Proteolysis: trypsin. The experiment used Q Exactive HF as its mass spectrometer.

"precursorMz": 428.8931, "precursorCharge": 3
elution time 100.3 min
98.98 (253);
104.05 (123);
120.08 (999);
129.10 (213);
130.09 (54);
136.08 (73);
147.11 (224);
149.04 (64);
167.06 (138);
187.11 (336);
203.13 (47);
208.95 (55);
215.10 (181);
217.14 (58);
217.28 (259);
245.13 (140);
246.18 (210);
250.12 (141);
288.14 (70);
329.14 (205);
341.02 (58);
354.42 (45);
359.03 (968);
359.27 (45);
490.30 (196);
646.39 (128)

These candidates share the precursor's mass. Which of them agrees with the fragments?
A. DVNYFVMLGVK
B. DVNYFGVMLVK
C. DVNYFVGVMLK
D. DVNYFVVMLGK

Which one? B, DVNYFGVMLVK. Totals of matched b and y ions: 5 for A, 7 for B, 5 for C and 4 for D.

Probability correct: 99%
Fragment matches:
| m/z | ion |
|---|---|
| 104.05 | immonium M |
| 120.08 | immonium F |
| 129.10 | y1-H2O |
| 130.09 | y1-NH3 |
| 136.08 | immonium Y |
| 147.11 | y1 |
| 187.11 | a2 |
| 215.10 | b2 |
| 217.14 | int(ML-CO) |
| 245.13 | int(ML) |
| 246.18 | y2 |
| 288.14 | int(GVM) |
| 329.14 | b3 |
| 359.27 | y3 |
| 490.30 | y4 |
| 646.39 | y6 |